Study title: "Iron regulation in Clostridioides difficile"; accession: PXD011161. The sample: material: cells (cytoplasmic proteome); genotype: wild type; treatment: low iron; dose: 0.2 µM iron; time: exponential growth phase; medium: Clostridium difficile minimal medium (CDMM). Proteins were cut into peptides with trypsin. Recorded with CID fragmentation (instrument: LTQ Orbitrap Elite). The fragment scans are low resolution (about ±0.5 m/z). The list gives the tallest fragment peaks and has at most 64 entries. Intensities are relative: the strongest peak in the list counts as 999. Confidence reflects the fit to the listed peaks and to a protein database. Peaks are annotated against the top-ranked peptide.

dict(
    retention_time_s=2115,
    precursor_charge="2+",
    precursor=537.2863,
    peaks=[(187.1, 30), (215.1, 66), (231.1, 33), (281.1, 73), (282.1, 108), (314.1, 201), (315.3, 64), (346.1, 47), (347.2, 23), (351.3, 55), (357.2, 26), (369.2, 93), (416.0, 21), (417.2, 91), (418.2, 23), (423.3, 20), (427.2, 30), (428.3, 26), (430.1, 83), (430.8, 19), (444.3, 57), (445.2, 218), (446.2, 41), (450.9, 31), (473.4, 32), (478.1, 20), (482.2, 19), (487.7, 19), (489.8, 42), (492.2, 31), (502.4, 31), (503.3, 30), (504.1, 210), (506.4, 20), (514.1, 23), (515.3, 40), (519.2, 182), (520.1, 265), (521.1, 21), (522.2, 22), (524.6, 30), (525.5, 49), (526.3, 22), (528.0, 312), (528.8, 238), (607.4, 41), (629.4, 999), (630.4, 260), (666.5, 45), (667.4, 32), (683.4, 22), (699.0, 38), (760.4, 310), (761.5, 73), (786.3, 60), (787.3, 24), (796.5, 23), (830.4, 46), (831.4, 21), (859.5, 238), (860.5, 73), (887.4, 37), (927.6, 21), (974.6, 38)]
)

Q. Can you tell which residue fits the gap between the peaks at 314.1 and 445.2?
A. Gap of 131.1 observed, consistent with residue mass 131.0 for methionine (M).

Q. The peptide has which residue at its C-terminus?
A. It is lysine (K).

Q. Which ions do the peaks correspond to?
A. 629.4 y6, 760.4 y7, 859.5 y8, 430.1 y8 2+, 974.6 y9, 215.1 b2, 314.1 b3, 445.2 b4, 927.6 b9, 515.3 y5-NH3, 427.2 b4-H2O, 187.1 a2, 417.2 a4, 528.0 prec-H2O 2+, 446.2 b4 isotope, 630.4 y6 isotope, 761.5 y7 isotope, 860.5 y8 isotope

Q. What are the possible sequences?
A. VDVMPANTVK
How sure: confident
Could also be: nothing close

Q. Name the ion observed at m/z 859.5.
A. The peak at m/z 859.5 is assigned to y8, which represents the last 8 residues (VMPANTVK), charge 1+.

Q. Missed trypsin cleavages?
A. No missed sites.

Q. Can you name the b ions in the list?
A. b2, b3, b4 and b9.

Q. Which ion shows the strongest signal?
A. The peak at m/z 629.4 is the ion y6, which here means the last 6 residues (PANTVK), charge 1+.